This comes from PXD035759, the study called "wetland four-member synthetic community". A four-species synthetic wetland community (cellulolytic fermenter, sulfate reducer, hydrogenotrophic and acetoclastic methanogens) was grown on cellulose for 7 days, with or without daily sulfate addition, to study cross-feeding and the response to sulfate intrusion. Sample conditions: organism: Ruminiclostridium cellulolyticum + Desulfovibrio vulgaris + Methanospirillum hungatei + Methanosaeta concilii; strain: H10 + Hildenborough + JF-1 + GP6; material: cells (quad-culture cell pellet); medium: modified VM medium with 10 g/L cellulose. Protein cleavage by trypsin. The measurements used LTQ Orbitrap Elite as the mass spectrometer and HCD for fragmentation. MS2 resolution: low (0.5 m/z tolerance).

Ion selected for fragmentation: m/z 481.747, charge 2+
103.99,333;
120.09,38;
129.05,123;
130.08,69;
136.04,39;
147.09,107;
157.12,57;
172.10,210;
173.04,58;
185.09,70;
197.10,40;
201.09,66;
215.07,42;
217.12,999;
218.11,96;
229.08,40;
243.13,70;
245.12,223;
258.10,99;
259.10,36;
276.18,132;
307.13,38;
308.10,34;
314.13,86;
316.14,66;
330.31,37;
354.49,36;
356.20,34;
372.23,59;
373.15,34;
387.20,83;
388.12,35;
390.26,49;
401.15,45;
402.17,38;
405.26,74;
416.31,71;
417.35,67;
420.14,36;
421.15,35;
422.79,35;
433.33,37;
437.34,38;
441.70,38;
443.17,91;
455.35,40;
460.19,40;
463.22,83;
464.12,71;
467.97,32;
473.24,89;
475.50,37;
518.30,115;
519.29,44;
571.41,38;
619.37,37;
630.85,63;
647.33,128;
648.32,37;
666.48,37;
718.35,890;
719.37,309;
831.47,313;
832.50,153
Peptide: MLAELEEK
Chance of being right: 99%
Chemical formula: C41H71N9O15S
Bonds covered: 7 of 7
Observed mass: 961.479 Da
Fragment annotation:
* 129.05 = y_1-H2O
* 147.09 = y_1
* 217.12 = a_2
* 245.12 = b_2
* 258.10 = y_2-H2O
* 276.18 = y_2
* 316.14 = b_3
* 387.20 = y_3-H2O
* 405.26 = y_3
* 518.30 = y_4
* 519.29 = y_4 13C
* 647.33 = y_5
* 648.32 = y_5 13C
* 718.35 = y_6
* 719.37 = y_6 13C
* 831.47 = y_7
* 832.50 = y_7 13C